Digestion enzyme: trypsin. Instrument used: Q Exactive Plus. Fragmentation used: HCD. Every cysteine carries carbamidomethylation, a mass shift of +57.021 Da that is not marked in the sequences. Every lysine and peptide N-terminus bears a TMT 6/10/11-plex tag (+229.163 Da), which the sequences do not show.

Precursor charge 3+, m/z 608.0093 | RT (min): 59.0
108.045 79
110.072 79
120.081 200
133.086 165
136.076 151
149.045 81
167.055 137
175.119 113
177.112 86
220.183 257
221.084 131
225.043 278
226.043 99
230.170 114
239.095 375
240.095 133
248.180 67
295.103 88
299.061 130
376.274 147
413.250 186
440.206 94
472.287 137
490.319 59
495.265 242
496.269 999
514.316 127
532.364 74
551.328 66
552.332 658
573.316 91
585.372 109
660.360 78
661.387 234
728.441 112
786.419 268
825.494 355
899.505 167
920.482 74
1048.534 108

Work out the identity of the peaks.
120.081: immonium F | 136.076: immonium Y | 175.119: y1 | 230.170: tag ion | 472.287: y4 | 496.269: y9^2+ | 514.316: b3 | 585.372: y5 | 661.387: b4 | 920.482: y8 | 1048.534: y10

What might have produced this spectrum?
{"GVQFIGAGYDIPSIR": "confident, 99%"}

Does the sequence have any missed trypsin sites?
Zero.

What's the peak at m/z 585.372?
The ion y5 gives the peak at m/z 585.372; it corresponds to the last 5 residues (IPSIR), charge 1+.